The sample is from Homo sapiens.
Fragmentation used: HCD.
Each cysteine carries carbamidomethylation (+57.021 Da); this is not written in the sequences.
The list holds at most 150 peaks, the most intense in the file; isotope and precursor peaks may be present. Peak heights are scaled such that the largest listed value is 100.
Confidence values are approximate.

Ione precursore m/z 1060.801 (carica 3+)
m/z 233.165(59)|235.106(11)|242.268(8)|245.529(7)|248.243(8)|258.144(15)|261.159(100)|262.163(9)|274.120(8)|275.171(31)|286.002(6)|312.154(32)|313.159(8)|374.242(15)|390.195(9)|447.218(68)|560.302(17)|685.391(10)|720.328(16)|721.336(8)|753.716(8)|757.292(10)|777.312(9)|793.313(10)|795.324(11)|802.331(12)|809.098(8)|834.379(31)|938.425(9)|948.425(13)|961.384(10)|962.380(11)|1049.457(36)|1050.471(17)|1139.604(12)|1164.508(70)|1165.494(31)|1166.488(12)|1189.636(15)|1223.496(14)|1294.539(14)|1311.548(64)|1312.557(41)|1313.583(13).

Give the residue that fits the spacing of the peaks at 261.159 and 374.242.
Difference 113.083, in line with leucine or isoleucine (L/I) (residue mass 113.084).

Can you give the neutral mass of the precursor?
In daltons, 3179.381, from (m/z − 1.00728) × 3.

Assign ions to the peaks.
261.159 b2+; 1164.508 y10+; 447.218 y4+; 1311.548 y11+; 233.165 a2+; 1312.557 y11+ isotope; 1049.457 y9+; 312.154 internal-PDV; 275.171 y2+; 834.379 y7+; 560.302 y5+; 720.328 y6+; 258.144 y2-NH3+; 374.242 b3+; 1294.539 y11-NH3+; 948.425 y8+; 685.391 b6+; 390.195 y3+; 262.163 b2+ isotope; 721.336 y6+ isotope; 274.120 internal-SW; 313.159 internal-PDV isotope

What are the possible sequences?
FLLPDVFNSADDFDSWFDTNNCLGDQK, probability 99%

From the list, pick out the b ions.
b2, b3 and b6.